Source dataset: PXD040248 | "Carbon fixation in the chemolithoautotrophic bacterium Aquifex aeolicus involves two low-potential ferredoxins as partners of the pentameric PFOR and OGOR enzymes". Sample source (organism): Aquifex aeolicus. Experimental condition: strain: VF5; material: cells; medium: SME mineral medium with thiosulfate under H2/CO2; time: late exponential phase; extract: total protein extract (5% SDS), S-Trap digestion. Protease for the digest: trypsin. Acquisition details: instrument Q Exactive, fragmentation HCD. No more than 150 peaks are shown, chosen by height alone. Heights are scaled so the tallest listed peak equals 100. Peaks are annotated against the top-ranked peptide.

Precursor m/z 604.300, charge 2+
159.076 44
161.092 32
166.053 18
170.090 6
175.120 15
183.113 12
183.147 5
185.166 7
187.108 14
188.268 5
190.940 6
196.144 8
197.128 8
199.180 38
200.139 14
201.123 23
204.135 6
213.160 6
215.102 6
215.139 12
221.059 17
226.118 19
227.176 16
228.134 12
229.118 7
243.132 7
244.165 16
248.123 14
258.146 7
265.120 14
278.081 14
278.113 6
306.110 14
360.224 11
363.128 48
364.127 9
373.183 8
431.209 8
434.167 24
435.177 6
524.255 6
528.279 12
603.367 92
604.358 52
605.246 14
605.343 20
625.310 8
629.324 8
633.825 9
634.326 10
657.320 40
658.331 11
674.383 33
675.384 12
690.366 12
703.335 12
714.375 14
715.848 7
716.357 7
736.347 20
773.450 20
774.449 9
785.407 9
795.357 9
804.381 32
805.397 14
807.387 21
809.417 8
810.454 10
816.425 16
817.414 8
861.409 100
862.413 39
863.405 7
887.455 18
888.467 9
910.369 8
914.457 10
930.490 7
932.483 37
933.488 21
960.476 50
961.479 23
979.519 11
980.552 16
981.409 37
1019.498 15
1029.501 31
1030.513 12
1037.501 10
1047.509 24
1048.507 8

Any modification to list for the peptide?
No modifications to list.

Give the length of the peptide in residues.
The peptide has 11 residues.

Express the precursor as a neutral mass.
Computed: 1206.585 Da. Method: (m/z − 1.00728) × 2.

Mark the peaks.
m/z 161.092: y2 +AA
m/z 248.123: y3 +S
m/z 528.279: b4
m/z 657.320: b5 +E
m/z 804.381: b6 +F
m/z 861.409: b7 +G
m/z 431.209: b7^2
m/z 960.476: b8 +V
m/z 1047.509: b9 +S
m/z 524.255: b9^2
m/z 1029.501: b9-H2O
m/z 629.324: a5
m/z 932.483: a8
m/z 258.146: int VSA
m/z 862.413: b7 isotope
m/z 933.488: a8 isotope
m/z 961.479: b8 isotope
m/z 1030.513: b9-H2O isotope
m/z 1048.507: b9 isotope

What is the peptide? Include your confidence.
RLEEEFGVSAA, 99%

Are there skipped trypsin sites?
1 altogether: after R1.

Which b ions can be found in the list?
b4, b5, b6, b7, b8 and b9.